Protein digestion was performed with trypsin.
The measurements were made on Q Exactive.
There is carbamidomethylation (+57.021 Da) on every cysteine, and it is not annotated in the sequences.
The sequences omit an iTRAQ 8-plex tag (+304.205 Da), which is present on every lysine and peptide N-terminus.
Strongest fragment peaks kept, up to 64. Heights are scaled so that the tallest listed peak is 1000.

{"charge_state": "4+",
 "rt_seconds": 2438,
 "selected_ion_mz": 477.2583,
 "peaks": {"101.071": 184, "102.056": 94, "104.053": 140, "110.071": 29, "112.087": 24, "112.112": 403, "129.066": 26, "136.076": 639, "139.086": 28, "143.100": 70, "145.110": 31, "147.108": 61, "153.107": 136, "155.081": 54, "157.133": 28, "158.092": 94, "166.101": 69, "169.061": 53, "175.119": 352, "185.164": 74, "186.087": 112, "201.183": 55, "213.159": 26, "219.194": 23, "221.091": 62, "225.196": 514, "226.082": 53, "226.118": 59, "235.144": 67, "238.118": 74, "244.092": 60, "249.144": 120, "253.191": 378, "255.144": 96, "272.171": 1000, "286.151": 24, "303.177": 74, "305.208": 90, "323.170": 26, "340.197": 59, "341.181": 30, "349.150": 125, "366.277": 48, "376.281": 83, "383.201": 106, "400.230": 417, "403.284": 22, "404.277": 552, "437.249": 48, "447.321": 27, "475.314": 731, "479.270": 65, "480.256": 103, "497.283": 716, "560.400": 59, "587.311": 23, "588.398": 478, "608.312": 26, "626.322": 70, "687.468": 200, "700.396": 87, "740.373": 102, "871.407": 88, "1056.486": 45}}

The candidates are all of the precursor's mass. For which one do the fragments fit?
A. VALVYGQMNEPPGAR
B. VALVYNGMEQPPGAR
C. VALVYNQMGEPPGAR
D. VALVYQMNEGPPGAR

A fits best. Per candidate, the matched b and y ions number 13 for A, 10 for B, 11 for C and 10 for D.

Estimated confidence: 0.99
Matched peaks: b2 at 475.314, y5 at 497.283, imm Y at 136.076, b1 at 404.277, b3 at 588.398, y4 at 400.230, y1 at 175.119, b4 at 687.468, imm Q at 101.071, imm M at 104.053, internal YGQ at 349.150, y5++ at 249.144, internal GQ at 186.087, y4-NH3 at 383.201, y5-NH3 at 480.256, y7 at 740.373, imm E at 102.056, y1-NH3 at 158.092, y8 at 871.407, a1 at 376.281, internal LV-CO at 185.164, y3 at 303.177, y6 at 626.322, internal YG at 221.091, internal NE at 244.092, a3 at 560.400, internal PGA at 226.118, internal PG at 155.081, internal NE-H2O at 226.082, y10 at 1056.486, a2 at 447.321, internal GA at 129.066, y6-H2O at 608.312, internal PPGA at 323.170, internal LV at 213.159, imm R-NH3 at 112.087, y3-NH3 at 286.151